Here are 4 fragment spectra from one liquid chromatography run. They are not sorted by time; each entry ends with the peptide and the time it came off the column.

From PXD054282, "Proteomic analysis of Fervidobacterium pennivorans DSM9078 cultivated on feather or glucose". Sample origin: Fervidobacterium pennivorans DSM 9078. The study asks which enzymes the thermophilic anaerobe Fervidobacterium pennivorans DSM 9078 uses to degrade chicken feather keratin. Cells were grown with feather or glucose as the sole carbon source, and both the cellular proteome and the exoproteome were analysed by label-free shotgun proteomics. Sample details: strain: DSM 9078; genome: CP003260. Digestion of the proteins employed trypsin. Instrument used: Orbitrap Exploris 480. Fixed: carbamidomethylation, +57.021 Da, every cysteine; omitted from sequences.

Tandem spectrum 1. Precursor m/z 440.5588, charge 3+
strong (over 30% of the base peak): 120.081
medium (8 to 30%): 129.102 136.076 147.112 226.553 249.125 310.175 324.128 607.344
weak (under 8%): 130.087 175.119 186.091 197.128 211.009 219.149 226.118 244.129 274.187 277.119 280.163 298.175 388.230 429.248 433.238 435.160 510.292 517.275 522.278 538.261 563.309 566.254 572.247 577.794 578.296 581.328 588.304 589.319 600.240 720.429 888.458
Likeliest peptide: FEGEHLPSLYK (prob. 99%)
What each peak is: 120.08 (F immonium), 129.10 (y_1-18), 130.09 (y_1-17), 136.08 (Y immonium), 147.11 (y_1), 249.13 (a_2), 277.12 (b_2), 280.16 (int(LPS-18)), 298.18 (int(LPS)), 310.18 (y_2), 324.13 (int(GEH)), 429.25 (y_7(2+)), 510.29 (y_4), 522.28 (y_9(2+)), 572.25 (a_5), 577.79 (y_10-18(2+)), 600.24 (b_5), 607.34 (y_5), 720.43 (y_6)
Eluted at 48.6 min

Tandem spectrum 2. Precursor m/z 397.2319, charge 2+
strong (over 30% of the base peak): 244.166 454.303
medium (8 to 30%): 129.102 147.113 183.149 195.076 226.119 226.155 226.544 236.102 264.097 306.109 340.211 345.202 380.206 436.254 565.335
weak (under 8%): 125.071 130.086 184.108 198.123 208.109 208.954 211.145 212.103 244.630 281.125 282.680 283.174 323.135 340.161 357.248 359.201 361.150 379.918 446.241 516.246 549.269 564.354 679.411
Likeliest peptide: NPQPIPK (prob. 99%)
What each peak is: 129.10 (y_1-18), 130.09 (y_1-17), 147.11 (y_1), 183.15 (int(PI-28)), 184.11 (a_2), 195.08 (b_2-17), 198.12 (int(PQ-28)), 211.15 (int(PI)), 212.10 (b_2), 226.12 (int(PQ)), 226.16 (y_2-18), 244.17 (y_2), 283.17 (y_5-17(2+)), 323.14 (b_3-17), 340.16 (b_3), 340.21 (y_6(2+)), 357.25 (y_3), 436.25 (int(PQPI)), 454.30 (y_4), 565.34 (y_5-17), 679.41 (y_6)
Eluted at 17.3 min

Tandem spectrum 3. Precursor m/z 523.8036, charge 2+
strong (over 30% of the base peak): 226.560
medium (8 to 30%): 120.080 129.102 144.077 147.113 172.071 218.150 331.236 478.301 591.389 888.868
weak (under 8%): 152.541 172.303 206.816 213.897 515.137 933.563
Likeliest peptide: NGGNLLFLAK (prob. 99%)
What each peak is: 120.08 (F immonium), 129.10 (y_1-18), 144.08 (a_2), 147.11 (y_1), 172.07 (b_2), 218.15 (y_2), 331.24 (y_3), 478.30 (y_4), 591.39 (y_5)
Eluted at 65.7 min

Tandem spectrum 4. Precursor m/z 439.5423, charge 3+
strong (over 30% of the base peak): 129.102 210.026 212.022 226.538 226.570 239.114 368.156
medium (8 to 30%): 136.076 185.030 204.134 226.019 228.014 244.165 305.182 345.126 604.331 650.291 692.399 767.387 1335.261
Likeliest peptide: THEWIDTETGK (prob. 99%)
What each peak is: 129.10 (y_1-18), 204.13 (y_2), 239.11 (b_2), 305.18 (y_3), 368.16 (b_3)
Eluted at 28.3 min